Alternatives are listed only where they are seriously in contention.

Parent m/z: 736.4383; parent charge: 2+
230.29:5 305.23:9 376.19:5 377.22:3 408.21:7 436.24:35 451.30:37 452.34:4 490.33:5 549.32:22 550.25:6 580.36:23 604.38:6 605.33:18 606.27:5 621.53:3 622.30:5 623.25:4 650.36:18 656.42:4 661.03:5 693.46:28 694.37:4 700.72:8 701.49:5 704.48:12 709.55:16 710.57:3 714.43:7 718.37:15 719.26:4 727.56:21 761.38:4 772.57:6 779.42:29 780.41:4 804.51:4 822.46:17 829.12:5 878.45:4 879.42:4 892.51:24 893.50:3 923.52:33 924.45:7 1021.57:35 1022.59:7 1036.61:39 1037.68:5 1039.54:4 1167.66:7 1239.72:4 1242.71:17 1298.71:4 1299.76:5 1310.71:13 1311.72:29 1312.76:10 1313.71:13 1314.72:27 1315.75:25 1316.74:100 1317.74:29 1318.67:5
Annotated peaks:
408.21 a1
436.24 b1
451.30 y1
452.34 y1+i
549.32 b2
550.25 b2+i
580.36 y2
622.30 a3
650.36 b3
693.46 y3
694.37 y3+i
727.56 prec-18^2
761.38 b4-18
779.42 b4
780.41 b4+i
804.51 y4-18
822.46 y4
892.51 b5
893.50 b5+i
923.52 y5
924.45 y5+i
1021.57 b6
1022.59 b6+i
1036.61 y6
1037.68 y6+i
Proposed sequence: [+304.2071]-MLTELEK[+304.2071] [confident, 99%]
Mods: a TMTpro tag on the N-terminus and a TMTpro tag on K7; Molecular formula: C53[13C]14H116N10[15N]4O19S; Cleavages seen: 6 of 6; Source protein: Protein S100-A8 (S100A8, P05109); Precursor neutral mass: 1470.862 Da; Stretches of unproven order: none

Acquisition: organism=Homo sapiens. The sample: strain: HEK293; material: streptavidin pulldown of cell lysate; extract: biotinylated proteins (BASU proximity labelling, streptavidin enrichment); mixed conditions: ZIKV sfRNA-BoxB or control RNA motif, Zika virus or mock infection. Peptides were produced with trypsin as the protease. Measured on Q Exactive HF (CID). Fragment tolerance: 0.5 m/z.